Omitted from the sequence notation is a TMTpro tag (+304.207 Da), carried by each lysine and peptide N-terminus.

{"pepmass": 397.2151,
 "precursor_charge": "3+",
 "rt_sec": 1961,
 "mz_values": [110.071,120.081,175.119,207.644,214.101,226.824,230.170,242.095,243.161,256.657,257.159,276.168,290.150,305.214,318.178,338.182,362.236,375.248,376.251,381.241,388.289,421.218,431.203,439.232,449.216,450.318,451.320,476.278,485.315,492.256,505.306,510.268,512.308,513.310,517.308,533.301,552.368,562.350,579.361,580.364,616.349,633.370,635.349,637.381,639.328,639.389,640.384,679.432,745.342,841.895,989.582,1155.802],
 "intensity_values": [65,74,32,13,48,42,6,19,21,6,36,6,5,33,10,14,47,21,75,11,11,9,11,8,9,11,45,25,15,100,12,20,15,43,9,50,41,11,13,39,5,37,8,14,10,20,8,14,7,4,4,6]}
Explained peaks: 120.081 (immonium F) | 175.119 (y1) | 305.214 (tag ion) | 338.182 (y2) | 362.236 (b1) | 421.218 (y3-H2O) | 439.232 (y3) | 476.278 (b2) | 492.256 (y4-H2O) | 505.306 (a3) | 510.268 (y4) | 533.301 (b3) | 639.328 (y5-H2O)
Candidate sequences: {"GNGFATYR": 0.99}
Calculated monoisotopic mass: 1188.6212 Da
Mass error: +1.9 ppm
Matched intensity: 36%
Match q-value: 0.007
Observed mass: 1188.623 Da
Residues whose order the peaks leave open: none

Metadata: The enzyme used for digestion was trypsin. Instrument for these spectra: Orbitrap Fusion Lumos.